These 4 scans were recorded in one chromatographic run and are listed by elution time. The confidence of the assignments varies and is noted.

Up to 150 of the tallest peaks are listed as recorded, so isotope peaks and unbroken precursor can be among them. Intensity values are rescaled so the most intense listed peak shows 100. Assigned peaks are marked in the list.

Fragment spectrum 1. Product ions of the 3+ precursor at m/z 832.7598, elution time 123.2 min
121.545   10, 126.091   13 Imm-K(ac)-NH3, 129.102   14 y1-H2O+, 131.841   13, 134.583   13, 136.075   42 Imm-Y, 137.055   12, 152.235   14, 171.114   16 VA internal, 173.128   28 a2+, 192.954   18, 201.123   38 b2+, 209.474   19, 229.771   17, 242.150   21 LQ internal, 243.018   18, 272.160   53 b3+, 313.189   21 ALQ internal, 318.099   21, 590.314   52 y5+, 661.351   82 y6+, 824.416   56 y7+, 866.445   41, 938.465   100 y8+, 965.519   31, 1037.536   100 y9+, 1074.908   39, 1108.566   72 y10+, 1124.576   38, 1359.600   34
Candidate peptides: {"SIALQLAEEGYNVAVNYAGSK[Acetyl]EK": "35%", "something else": "65%"}

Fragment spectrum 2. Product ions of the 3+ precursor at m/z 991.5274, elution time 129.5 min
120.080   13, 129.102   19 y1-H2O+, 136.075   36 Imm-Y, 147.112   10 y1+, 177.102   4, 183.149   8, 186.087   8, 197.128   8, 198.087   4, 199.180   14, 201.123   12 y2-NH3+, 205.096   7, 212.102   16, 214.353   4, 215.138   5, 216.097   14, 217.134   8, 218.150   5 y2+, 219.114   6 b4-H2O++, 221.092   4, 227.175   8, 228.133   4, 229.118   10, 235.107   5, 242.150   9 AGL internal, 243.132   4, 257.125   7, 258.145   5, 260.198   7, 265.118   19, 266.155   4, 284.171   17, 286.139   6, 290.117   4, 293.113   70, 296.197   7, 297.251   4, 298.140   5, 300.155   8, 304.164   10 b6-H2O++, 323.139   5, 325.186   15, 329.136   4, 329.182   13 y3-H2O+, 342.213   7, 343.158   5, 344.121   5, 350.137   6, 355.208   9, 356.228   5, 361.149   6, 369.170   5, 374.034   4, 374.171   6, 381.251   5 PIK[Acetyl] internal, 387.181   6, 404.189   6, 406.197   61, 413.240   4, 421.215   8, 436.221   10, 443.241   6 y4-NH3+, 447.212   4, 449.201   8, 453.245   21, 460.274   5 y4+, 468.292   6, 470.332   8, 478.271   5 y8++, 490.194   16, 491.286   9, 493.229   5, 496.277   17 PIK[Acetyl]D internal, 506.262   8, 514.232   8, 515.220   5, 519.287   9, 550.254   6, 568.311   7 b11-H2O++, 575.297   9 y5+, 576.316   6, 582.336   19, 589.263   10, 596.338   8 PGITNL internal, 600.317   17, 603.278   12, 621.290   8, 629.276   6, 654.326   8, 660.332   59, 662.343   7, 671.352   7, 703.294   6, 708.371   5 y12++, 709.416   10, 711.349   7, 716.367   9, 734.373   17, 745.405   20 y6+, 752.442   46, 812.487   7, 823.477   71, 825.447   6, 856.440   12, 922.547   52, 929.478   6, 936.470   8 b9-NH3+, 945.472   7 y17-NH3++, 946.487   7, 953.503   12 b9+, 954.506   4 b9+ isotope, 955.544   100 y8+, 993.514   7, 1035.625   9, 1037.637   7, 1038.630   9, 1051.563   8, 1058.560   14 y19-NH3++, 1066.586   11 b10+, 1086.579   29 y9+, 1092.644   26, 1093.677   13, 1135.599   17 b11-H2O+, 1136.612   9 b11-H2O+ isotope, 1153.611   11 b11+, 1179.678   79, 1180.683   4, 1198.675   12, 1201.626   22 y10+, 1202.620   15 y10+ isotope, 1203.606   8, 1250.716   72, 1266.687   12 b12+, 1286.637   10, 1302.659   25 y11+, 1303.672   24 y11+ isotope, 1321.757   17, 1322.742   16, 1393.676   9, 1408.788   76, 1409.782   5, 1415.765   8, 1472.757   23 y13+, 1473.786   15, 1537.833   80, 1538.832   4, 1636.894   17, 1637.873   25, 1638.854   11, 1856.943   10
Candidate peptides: {"DNKPGITNLISIYAGLTDMPIK[Acetyl]DIEAK": "90%"}
Mods: acetylation on K22
Molecular formula: C132H218N32O43S

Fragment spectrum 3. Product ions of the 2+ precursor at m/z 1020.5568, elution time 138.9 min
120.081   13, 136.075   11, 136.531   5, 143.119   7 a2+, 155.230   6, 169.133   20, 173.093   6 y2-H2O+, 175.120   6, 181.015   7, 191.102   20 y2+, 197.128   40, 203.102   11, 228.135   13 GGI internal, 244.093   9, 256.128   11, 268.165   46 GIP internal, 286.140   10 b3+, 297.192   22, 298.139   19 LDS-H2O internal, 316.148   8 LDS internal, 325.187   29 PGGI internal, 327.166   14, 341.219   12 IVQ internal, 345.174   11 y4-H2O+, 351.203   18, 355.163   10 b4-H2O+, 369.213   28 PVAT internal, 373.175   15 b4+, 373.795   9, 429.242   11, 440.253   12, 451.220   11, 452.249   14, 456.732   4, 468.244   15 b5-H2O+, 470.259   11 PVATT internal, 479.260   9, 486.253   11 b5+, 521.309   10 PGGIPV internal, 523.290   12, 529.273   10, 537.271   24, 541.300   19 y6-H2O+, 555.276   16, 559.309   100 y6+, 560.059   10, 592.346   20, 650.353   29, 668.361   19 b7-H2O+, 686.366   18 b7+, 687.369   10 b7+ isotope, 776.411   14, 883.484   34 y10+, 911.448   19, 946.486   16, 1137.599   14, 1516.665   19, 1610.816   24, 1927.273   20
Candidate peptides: {"GLDSLLSIVQMPGGIPVATTA": "45%", "GIDSLLSIVQMPGGIPVATTA": "45%"}
Mass alone cannot separate the I and L versions.

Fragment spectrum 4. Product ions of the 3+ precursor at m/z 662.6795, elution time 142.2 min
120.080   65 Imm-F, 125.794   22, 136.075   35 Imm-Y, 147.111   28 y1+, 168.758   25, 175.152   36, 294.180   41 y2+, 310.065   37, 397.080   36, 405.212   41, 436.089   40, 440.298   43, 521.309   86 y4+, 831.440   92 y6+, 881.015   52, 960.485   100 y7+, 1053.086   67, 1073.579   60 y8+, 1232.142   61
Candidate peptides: {"IGDNAIDTLLEFYNLFK": "90%"}
Mods: none
Molecular formula: C93H140N20O28
Peptide ends: one end was not made by the enzyme

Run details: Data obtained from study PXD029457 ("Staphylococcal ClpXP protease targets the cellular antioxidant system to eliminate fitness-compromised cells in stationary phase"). Sample organism: Staphylococcus aureus. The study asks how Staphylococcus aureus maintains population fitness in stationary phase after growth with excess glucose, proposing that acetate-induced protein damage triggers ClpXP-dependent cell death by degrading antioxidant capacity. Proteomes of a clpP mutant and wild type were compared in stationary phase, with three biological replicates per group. Enzymatic digestion was performed using trypsin. MS/MS acquired on Orbitrap Fusion Lumos.